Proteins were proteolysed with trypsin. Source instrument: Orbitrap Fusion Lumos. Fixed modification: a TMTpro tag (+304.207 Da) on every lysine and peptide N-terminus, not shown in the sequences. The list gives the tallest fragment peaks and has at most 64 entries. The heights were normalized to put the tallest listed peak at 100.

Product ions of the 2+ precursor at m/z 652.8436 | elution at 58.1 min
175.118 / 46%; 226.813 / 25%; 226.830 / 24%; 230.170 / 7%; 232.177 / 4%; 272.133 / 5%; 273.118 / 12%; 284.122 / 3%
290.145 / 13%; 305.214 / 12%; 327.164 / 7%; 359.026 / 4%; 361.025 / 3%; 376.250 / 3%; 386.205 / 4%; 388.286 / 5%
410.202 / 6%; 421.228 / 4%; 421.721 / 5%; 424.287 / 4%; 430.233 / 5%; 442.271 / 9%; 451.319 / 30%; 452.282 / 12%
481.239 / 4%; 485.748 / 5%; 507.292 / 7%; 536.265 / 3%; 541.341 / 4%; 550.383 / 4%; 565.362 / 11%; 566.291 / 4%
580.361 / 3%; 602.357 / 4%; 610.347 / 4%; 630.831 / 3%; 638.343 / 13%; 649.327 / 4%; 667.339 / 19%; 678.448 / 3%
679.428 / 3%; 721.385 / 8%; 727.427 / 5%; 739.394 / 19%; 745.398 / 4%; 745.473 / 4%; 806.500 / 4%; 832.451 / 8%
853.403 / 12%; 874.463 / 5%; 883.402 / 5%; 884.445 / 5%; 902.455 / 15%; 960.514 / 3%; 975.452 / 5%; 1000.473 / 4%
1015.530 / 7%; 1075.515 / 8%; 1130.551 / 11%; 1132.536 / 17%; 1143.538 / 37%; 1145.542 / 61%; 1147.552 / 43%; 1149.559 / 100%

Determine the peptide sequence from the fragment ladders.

The precursor sits at m/z 652.8436 with charge 2+, so the neutral mass is 1303.673 Da.

We read the y series from the C-terminus, starting from water plus a proton (19.018):
y1 175.118: +156.100 = R
y2 290.145: +115.027 = possibly D
y4 566.291: +276.146 = a gap, perhaps L/I + Y
y5 667.339: +101.048 = T
y(n) 853.403: +186.064 = a gap, perhaps W, or A + D, or E + G
Gap from the last y ion to MH+: 451.28 = F with the terminal +304.21

From the N-terminus, the b series, with one proton (1.007) as its origin:
b1 452.282: +451.275 = F with the terminal +304.21
b(n) 638.343: +186.061 = a gap, perhaps W, or A + D, or E + G
b(n) 739.394: +101.051 = T
b(n) 902.455: +163.061 = Y
b(n) 1015.530: +113.075 = L/I
Last b ion to MH+ minus water: 271.14 = a gap, perhaps D + R

Putting the steps together: F[186.061 Da]TYL[115.027 Da]R. This is not a full sequence. L stands for leucine or isoleucine, which have the same mass.

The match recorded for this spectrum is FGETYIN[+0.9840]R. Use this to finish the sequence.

186.061: GE, 186.064 by calculation
115.027: N[+0.9840], 115.027 by calculation
The whole peptide comes to 1303.673 Da, against 1303.673 measured.

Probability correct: 0.99
Peak identities:
- y1, 175.118
- y2-H2O, 272.133
- y2-NH3, 273.118
- y2, 290.145
- whole tag, 305.214
- y3-NH3, 386.205
- a1, 424.287
- b1, 452.282
- y4, 566.291
- a3, 610.347
- b3, 638.343
- y5-H2O, 649.327
- y5, 667.339
- b4-H2O, 721.385
- b4, 739.394
- y7, 853.403
- a5, 874.463
- b5-H2O, 884.445
- b5, 902.455
- b6, 1015.530